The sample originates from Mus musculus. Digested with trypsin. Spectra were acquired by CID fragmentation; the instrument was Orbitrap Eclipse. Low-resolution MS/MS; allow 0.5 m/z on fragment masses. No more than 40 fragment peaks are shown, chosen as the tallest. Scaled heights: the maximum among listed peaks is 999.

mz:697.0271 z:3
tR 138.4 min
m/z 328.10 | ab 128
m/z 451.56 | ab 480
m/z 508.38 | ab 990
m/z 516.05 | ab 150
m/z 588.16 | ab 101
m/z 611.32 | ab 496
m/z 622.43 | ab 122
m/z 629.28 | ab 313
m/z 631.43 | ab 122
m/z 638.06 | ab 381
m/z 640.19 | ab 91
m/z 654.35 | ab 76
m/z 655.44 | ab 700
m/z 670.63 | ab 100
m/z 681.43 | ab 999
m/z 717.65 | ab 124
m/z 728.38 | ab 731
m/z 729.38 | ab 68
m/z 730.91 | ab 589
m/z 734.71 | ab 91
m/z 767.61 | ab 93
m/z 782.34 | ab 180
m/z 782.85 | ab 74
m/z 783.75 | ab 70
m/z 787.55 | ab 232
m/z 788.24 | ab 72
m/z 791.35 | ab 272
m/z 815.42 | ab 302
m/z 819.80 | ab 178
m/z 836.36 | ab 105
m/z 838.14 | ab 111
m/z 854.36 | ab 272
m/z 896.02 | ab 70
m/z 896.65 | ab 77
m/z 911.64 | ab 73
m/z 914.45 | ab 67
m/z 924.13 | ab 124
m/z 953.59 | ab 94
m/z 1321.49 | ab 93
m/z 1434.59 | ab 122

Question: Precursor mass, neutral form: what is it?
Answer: Computed: 2088.059 Da. Method: (m/z − 1.00728) × 3.

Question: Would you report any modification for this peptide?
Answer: Yes. Reportable: acetylation on the N-terminus and a TMTpro tag on K16.

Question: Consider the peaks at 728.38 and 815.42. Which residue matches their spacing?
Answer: They sit 87.04 apart, and that matches serine (S) (residue mass 87.03).

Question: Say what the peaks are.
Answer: y(3)++ 328.10 | y(2) 508.38 | b(6)-H2O 611.32 | b(6) 629.28 | y(8)++ 638.06 | y(3) 655.44 | y(9)++ 681.43 | b(13)++ 717.65 | b(7) 728.38 | b(7) isotope 729.38 | y(10)++ 730.91 | b(14)-H2O++ 782.34 | y(11)++ 787.55 | b(14)++ 791.35 | b(8) 815.42 | b(15)++ 819.80 | y(12)++ 838.14 | b(9) 914.45 | y(14)++ 924.13 | b(12) 1321.49 | b(13) 1434.59

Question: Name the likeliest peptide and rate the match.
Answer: (+42.01)-AEGDTLVSVDYEIFGK(+304.21)
How sure: firm

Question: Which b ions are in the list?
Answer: b6, b7, b8, b9, b12, b13, b14 and b15.

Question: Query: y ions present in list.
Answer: y2, y3, y8, y9, y10, y11, y12 and y14.

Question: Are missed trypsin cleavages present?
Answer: None.